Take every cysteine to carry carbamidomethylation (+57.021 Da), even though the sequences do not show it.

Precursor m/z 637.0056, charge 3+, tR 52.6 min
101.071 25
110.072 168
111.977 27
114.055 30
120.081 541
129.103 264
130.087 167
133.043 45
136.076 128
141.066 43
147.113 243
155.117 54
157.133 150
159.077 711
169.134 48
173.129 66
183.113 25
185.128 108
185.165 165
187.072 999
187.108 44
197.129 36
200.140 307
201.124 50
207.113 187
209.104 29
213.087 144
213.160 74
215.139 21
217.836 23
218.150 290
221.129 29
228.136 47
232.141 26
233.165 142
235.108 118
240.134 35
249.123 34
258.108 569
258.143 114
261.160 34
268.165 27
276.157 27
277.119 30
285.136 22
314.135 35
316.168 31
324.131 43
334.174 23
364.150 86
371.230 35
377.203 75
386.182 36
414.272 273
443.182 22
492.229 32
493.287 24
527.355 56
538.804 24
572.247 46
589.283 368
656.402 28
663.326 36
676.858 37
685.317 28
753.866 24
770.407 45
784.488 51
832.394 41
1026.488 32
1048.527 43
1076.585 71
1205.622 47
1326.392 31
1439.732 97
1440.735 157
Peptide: DAALVSFEYEKELPVAK
Reliability: 0.99
Could also be: nothing close
Chemical formula: C88H137N19O28
Error: +3.6 ppm
Explained intensity: 76%
Bond coverage: 12 of 16
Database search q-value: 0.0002
Source protein: Trypsin domain/PDZ (TPE_2201, S5ZWC2)
Measured neutral mass: 1907.995 Da
Fragment matches:
147.113: y1 +K
218.150: y2 +A
414.272: y4 +PV
527.355: y5 +L
656.402: y6 +E
784.488: y7 +K
1076.585: y9 +YE
538.804: y9(2+)
1205.622: y10 +E
676.858: y11(2+) +F
1439.732: y12 +S
187.072: b2 +DA
258.108: b3 +A
129.103: y1-H2O
130.087: y1-NH3
200.140: y2-H2O
201.124: y2-NH3
159.077: a2
157.133: internal AL-CO
169.134: internal PV-CO
185.128: internal AL
185.165: internal LV-CO
187.108: internal VS
197.129: internal PV
207.113: internal SF-CO
213.160: internal LV
235.108: internal SF
240.134: internal EK-H2O
249.123: internal FE-CO
258.143: internal EK
268.165: internal PVA
277.119: internal FE
316.168: internal VSF-H2O
334.174: internal VSF
364.150: internal SFE
371.230: internal KEL
120.081: immonium F
136.076: immonium Y
1440.735: y12 M+1
Probable co-eluting peptide: LFTFHADICTLPDTEK (3+, m/z 636.65): b2 261.160, y2 276.157, y3 377.203, y4 492.229, y5 589.283, b7 832.394

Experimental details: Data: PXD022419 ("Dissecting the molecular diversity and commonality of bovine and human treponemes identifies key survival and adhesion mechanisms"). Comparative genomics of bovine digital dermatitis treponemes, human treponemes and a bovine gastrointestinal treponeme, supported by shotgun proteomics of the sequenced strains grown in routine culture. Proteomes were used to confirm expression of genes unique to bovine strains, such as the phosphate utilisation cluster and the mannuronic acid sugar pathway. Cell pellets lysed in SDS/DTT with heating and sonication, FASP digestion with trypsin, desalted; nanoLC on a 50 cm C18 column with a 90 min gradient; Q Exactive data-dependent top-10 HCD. Sample details: organism: Treponema pedis; material: cell pellet. Digestion enzyme: trypsin. Recorded on Q Exactive.